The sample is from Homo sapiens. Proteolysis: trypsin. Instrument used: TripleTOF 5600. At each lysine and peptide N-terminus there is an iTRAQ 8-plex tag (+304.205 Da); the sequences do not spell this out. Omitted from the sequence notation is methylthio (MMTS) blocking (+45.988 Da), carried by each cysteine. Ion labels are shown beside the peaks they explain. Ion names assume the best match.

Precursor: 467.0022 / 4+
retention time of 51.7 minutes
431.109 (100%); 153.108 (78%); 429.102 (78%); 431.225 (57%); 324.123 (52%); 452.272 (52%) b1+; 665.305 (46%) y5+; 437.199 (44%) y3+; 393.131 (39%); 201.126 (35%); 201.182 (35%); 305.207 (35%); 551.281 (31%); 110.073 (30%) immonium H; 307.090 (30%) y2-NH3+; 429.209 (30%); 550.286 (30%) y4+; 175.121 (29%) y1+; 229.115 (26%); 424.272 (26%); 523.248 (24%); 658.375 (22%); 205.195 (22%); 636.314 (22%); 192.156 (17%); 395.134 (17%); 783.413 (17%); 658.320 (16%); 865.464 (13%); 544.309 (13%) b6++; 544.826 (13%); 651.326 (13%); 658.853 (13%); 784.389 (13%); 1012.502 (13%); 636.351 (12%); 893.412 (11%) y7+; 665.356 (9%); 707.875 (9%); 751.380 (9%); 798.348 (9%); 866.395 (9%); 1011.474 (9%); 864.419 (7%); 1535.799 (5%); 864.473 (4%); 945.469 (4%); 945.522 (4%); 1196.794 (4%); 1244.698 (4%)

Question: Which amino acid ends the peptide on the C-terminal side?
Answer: Arginine [R].

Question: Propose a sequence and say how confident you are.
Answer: FLNRHDLDLICR
Confidence in the match: secure

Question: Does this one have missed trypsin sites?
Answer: After R4; 1 in total.

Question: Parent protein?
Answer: Serine/threonine-protein phosphatase PP1-beta catalytic subunit (PPP1CB, P62140), residues 234 to 245.